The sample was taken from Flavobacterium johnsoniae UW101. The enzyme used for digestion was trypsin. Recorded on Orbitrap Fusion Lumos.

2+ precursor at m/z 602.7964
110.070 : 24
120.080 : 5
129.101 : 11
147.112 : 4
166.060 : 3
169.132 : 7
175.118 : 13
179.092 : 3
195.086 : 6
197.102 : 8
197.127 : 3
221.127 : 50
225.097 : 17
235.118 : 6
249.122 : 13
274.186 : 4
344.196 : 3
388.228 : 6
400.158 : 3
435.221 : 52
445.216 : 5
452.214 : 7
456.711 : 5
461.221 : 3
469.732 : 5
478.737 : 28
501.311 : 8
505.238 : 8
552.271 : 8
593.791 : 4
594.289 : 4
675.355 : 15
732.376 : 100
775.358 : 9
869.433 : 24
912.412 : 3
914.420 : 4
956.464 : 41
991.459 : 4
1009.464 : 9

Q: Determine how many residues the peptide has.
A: 10 residues long.

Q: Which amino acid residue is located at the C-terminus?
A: R = arginine.

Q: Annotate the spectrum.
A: y6 = 732.376, y7 2+ = 435.221, a2 = 221.127, y8 = 956.464, y8 2+ = 478.737, imm(H) = 110.070, y7 = 869.433, internal SH = 225.097, y5 = 675.355, y1 = 175.118, b2 = 249.122, y4 = 501.311, internal SH-CO = 197.102, y9 2+ = 552.271, internal HG = 195.086, y3 = 388.228, imm(F) = 120.080, y8-H2O 2+ = 469.732, y2 = 274.186, parent-H2O 2+ M+1 = 594.289, parent-H2O 2+ = 593.791

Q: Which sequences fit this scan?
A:
1. TFSHGC[Propionamide]INVR [very likely]

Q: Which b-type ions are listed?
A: b2.

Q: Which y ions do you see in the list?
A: y1, y2, y3, y4, y5, y6, y7, y8 and y9.

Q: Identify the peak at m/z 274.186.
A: The signal at m/z 274.186 corresponds to y2, namely the last 2 residues (VR), charge 1+.